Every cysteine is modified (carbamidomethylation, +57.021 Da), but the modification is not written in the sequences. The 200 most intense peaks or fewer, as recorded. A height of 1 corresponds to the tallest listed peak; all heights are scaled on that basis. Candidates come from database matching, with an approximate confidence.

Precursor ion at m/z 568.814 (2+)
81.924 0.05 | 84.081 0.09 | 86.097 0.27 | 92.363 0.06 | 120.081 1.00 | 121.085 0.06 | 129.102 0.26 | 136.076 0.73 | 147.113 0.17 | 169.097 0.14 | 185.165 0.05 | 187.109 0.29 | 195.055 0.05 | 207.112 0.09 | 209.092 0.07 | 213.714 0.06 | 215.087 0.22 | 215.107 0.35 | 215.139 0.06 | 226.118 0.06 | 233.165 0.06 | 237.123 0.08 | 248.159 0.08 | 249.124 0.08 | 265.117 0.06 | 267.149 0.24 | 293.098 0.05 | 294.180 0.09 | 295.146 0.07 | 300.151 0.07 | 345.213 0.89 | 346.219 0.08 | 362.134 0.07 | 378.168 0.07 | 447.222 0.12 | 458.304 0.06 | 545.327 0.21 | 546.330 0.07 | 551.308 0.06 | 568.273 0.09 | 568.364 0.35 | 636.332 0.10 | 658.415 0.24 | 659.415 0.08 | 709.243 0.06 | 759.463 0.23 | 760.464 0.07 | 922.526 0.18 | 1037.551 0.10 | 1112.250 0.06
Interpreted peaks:
y1 +K 147.113
y2 +T 248.159
y3 +P 345.213
y4 +I 458.304
y5 +S 545.327
y6 +I 658.415
y7 +T 759.463
y8 +Y 922.526
y9 +D 1037.551
b2 +VD 215.107
b3 +Y 378.168
y1-H2O 129.102
a2 187.109
internal-TI 215.139
internal-YT-CO 237.123
internal-YT 265.117
imm(K-NH3) 84.081
imm(L/I) 86.097
imm(Y) 136.076
y3 M+1 346.219
y5 M+1 546.330
y6 M+1 659.415
y7 M+1 760.464
Assignment: VDYTISIPTK (99%)
Modified residues: none
Chemical formula: C52H85N11O17
Bond coverage: 9 of 9
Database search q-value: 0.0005
From protein: Protein ROD1 (ROD1, Q02805)
Residues: 236-245

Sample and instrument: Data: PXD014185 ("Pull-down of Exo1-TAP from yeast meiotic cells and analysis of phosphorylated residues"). Organism(s): Saccharomyces cerevisiae. Conditions of this sample: strain: VBD2070; material: meiotic cells; genotype: ndt80 deletion, Exo1-TAP, inducible CDC5; treatment: CDC5 induction; time: 8 h 15 min in meiosis (1 h 15 min after CDC5 induction); medium: sporulation medium; extract: Exo1-TAP pull-down, excised gel band. Protein digestion was performed with trypsin. MS/MS on Q Exactive HF-X, fragmentation by HCD.